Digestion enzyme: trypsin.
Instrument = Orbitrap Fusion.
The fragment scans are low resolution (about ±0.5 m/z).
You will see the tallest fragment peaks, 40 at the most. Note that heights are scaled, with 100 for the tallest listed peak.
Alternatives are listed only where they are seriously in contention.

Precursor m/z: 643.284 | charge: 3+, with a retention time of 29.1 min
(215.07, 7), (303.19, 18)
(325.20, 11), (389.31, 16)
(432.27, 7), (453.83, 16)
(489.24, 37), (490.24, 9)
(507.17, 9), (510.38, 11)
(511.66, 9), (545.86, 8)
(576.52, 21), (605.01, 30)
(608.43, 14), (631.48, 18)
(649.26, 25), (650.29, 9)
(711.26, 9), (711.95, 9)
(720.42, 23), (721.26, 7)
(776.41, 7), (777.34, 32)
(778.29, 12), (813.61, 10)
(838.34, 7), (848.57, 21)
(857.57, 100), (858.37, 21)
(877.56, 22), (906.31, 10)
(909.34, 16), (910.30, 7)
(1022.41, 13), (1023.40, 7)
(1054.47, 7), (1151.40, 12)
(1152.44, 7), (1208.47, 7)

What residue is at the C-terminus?
Arginine, R.

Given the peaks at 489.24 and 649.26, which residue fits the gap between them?
The match is cysteine (C) with carbamidomethylation: gap 160.02, residue mass 160.03.

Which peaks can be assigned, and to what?
b2 at 215.07; y3 at 303.19; y6++ at 325.20; y8++ at 389.31; y4 at 432.27; y9++ at 453.83; y5 at 489.24; y5 isotope at 490.24; b4 at 507.17; y10++ at 510.38; b9++ at 511.66; y11++ at 545.86; b10++ at 576.52; b11++ at 605.01; b12-H2O++ at 631.48; y6 at 649.26; y6 isotope at 650.29; y14++ or b13-H2O++ at 711.26; b13++ or y7 at 720.42; y8 at 777.34; y8 isotope at 778.29; b15++ at 813.61; b7 at 838.34; y16-H2O++ at 848.57; y16++ at 857.57; b17++ at 877.56; y9 at 906.31; b8 at 909.34; b8 isotope at 910.30; b9 at 1022.41; b9 isotope at 1023.40; b10 at 1151.40; b10 isotope at 1152.44; b11 at 1208.47

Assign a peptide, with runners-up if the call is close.
DVYETTEALEGAC(cam)GEGAR
Match confidence: firm, 99%

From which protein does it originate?
Aldehyde ferredoxin oxidoreductase (B2M23_16025, A0AAC9W3R8), residues 141 to 158.

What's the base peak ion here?
m/z 857.57 is assigned as y16++, that is, the last 16 residues (YETTEALEGACGEGAR), charge 2+.